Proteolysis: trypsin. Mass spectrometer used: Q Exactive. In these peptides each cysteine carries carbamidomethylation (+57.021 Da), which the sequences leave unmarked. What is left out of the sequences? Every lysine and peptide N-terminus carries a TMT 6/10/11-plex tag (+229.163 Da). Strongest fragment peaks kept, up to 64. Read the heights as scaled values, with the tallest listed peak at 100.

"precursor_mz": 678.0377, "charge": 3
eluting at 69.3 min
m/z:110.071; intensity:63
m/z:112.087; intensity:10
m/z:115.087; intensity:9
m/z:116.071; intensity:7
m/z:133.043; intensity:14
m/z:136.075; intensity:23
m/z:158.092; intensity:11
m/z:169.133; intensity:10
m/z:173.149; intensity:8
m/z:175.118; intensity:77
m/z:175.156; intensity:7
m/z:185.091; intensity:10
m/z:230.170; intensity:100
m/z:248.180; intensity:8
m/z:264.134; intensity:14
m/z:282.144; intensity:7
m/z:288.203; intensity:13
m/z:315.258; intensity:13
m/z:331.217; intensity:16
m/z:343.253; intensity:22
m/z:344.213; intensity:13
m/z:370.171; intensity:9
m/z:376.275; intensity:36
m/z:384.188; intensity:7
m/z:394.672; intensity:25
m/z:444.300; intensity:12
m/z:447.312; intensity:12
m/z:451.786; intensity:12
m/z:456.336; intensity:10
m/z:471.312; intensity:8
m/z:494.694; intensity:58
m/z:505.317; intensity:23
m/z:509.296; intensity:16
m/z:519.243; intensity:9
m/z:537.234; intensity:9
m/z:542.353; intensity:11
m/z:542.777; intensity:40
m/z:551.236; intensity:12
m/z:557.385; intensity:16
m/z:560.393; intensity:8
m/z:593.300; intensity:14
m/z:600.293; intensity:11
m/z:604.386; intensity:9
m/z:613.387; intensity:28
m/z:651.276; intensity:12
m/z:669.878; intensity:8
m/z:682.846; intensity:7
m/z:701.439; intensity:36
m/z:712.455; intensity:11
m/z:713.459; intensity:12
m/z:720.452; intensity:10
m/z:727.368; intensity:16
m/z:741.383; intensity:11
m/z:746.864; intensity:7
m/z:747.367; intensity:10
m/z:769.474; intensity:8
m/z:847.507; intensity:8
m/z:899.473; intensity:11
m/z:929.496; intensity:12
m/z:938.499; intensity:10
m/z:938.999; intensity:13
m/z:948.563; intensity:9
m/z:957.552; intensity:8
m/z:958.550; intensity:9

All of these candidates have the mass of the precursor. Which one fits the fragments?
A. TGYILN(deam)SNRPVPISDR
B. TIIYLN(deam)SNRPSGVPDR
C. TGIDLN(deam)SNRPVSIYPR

Chosen: B (TIIYLN(deam)SNRPSGVPDR). Matched b and y ions: 3 for A, 10 for B and 3 for C.

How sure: secure
Peak annotations: 230.170 -> whole tag | 175.118 -> y1 | 542.777 -> y10(2+) | 136.075 -> Imm-Y | 557.385 -> b3 | 727.368 -> y7 | 331.217 -> b1 | 444.300 -> b2 | 929.496 -> b15(2+) | 600.293 -> y11(2+) | 158.092 -> y1-17 | 112.087 -> Imm-R-17 | 720.452 -> b4 | 948.563 -> b6 | 370.171 -> y3-17